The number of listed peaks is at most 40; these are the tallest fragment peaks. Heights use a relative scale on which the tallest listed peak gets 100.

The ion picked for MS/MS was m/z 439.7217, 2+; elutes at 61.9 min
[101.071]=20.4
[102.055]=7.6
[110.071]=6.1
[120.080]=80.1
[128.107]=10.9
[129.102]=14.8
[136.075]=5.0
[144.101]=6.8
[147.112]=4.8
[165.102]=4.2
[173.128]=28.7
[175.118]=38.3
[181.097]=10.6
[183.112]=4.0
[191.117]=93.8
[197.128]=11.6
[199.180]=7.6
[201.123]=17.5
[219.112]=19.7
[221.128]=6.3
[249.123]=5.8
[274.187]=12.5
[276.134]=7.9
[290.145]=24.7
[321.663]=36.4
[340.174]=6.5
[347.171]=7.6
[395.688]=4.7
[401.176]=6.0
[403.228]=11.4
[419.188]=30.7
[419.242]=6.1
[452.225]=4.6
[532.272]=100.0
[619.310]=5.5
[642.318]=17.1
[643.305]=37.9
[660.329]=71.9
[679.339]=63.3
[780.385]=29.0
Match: AFQLEDR
Confidence in the match: secure
Molecular formula: C38H59N11O13
Theoretical neutral mass: 877.4294 Da
Matched intensity: 68%
Bonds covered: 5 of 6
Protein match: Proline--tRNA ligase (proS, A0ABV1D5Y1)
Neutral mass: 877.429 Da
Fragment ions:
[101.071]=20.4 imm(Q)
[102.055]=7.6 imm(E)
[110.071]=6.1 ?
[120.080]=80.1 imm(F)
[128.107]=10.9 ?
[129.102]=14.8 ?
[136.075]=5.0 ?
[144.101]=6.8 ?
[147.112]=4.8 ?
[165.102]=4.2 ?
[173.128]=28.7 ?
[175.118]=38.3 y1
[181.097]=10.6 ?
[183.112]=4.0 ?
[191.117]=93.8 a2
[197.128]=11.6 ?
[199.180]=7.6 ?
[201.123]=17.5 ?
[219.112]=19.7 b2
[221.128]=6.3 ?
[249.123]=5.8 ?
[274.187]=12.5 ?
[276.134]=7.9 FQ internal
[290.145]=24.7 y2
[321.663]=36.4 y5-H2O^2+
[340.174]=6.5 ?
[347.171]=7.6 b3
[395.688]=4.7 y6-NH3^2+
[401.176]=6.0 y3-H2O
[403.228]=11.4 ?
[419.188]=30.7 y3
[419.242]=6.1 ?
[452.225]=4.6 ?
[532.272]=100.0 y4
[619.310]=5.5 ?
[642.318]=17.1 y5-H2O
[643.305]=37.9 y5-NH3
[660.329]=71.9 y5
[679.339]=63.3 ?
[780.385]=29.0 ?

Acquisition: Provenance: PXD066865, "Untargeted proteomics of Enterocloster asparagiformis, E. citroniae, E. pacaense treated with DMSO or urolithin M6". Experimental condition: material: cell lysate; treatment: vehicle (DMSO); time: 4 h. Proteins were cut into peptides with trypsin. Spectrometer: Orbitrap Fusion.